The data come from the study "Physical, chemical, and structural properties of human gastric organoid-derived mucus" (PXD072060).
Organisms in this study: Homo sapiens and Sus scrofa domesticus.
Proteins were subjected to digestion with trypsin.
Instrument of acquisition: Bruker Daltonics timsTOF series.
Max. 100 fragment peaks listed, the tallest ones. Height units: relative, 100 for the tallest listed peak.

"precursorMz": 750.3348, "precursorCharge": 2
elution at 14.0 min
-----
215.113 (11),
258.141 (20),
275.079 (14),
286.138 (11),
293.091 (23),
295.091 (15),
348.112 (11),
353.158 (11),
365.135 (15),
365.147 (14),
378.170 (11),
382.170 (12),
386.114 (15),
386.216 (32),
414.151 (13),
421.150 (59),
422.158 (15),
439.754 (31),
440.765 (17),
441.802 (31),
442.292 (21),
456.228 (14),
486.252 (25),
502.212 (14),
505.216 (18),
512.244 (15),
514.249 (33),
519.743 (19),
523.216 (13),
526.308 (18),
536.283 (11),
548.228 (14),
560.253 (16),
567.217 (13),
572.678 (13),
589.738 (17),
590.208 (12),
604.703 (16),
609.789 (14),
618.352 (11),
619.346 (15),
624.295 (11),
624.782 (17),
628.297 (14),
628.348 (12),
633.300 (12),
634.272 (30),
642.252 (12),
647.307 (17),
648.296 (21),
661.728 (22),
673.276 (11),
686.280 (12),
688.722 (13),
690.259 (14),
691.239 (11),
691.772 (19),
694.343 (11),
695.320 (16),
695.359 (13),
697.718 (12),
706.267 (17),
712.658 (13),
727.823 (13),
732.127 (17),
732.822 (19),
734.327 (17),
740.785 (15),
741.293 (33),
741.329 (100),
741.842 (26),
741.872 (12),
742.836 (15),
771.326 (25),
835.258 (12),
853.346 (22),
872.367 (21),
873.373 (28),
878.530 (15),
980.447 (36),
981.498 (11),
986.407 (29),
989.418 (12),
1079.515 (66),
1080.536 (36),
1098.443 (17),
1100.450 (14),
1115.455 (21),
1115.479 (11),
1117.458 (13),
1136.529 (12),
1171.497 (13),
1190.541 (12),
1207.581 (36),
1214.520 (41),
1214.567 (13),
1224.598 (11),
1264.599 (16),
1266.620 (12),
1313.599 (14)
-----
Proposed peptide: GEVVENTHNVGAGGC[Carbamidomethyl] (near certain, 99%)
Modifications: carbamidomethylation on C15
Bond coverage: 12 of 14
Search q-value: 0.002
From protein: Gastrokine-2 (GKN2, Q86XP6)
Protein's organism: Homo sapiens
Neutral mass: 1498.655 Da
Cleavage: one end was not made by the enzyme
Residues the ladder does not order: G1-E2, G14-C15
Peak identities: {"a3": 258.141, "y3-H2O": 275.079, "b3": 286.138, "y3": 293.091, "int NTH": 353.158, "y5": 421.150, "b5": 514.249, "b11-NH3++": 560.253, "b13-NH3++": 624.295, "b6": 628.297, "y7": 634.272, "y13-H2O++": 648.296, "p-H2O++": 741.329, "y8": 771.326, "y9": 872.367, "b9": 980.447, "y10": 986.407, "b10": 1079.515, "y11-NH3": 1098.443, "y11": 1115.455, "b11": 1136.529, "b12-NH3": 1190.541, "b12": 1207.581, "y12": 1214.520, "b13": 1264.599, "y13": 1313.599}